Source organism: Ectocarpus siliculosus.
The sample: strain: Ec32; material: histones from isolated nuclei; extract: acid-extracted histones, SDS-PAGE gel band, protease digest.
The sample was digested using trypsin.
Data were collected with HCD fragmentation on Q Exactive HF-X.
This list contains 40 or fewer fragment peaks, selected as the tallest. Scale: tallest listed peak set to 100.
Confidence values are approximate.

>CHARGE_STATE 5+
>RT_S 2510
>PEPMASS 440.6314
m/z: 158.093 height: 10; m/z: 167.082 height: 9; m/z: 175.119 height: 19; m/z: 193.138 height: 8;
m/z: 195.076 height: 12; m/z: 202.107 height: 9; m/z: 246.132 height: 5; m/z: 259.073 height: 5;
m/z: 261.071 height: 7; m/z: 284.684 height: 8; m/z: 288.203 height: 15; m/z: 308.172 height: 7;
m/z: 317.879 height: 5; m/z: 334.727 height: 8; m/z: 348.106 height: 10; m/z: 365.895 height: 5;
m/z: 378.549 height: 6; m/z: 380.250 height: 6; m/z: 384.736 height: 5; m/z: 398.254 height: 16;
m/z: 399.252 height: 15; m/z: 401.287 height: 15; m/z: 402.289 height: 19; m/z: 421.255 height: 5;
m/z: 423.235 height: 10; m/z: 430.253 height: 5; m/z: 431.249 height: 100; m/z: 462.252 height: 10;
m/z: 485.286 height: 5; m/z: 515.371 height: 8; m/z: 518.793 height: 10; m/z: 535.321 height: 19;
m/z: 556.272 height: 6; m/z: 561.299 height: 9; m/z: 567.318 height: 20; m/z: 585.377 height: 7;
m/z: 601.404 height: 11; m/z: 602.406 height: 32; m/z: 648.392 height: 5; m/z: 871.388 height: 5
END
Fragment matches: y1-NH3 (158.093), y1 (175.119), b3 (308.172), b4 (421.255), y5 (561.299)
Proposed peptide: LHGLLGIDRNDAEPHSVEAR, 60%
Precursor neutral mass: 2198.121 Da